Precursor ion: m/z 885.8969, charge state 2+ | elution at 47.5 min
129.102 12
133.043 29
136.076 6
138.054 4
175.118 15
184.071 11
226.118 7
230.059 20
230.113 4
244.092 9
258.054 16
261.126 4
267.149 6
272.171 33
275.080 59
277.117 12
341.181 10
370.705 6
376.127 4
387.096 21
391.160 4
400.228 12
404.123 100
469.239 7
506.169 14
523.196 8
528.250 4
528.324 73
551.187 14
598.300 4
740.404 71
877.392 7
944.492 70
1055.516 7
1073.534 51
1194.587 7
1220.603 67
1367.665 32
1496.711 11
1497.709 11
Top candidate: C[Carbamidomethyl]NEFFEGFPDKQPR
Match confidence: 99%
Molecular formula: C79H111N21O24S; Intensity explained: 87%; Bond coverage: 10 of 13; Protein: Protein S100-A4 (S100A4, P26447); Residues: 86-99; Observed mass: 1769.779 Da; Stretches of unproven order: C1-N2, G7-F8, P9-D10
Marked peaks:
404.123 b3
528.324 y4
740.404 y6
944.492 y8
1220.603 y10
275.080 b2
1073.534 y9
272.171 y2
1367.665 y11
133.043 a1
387.096 b3-NH3
258.054 b2-NH3
175.118 y1
551.187 b4
400.228 y3
277.117 EF internal
1497.709 y12 isotope
1496.711 y12
341.181 PDK internal
244.092 NE internal
523.196 a4
226.118 QP internal
469.239 PDKQ internal
1055.516 y9-H2O
391.160 NEF internal
376.127 a3

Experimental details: The biological material was derived from Homo sapiens. Conditions of this sample: clinical group: rheumatoid arthritis; material: CD14+ monocytes; treatment: tocilizumab; time: 4 months; method: LC-MS/MS Q Exactive. Fragmentation used: HCD.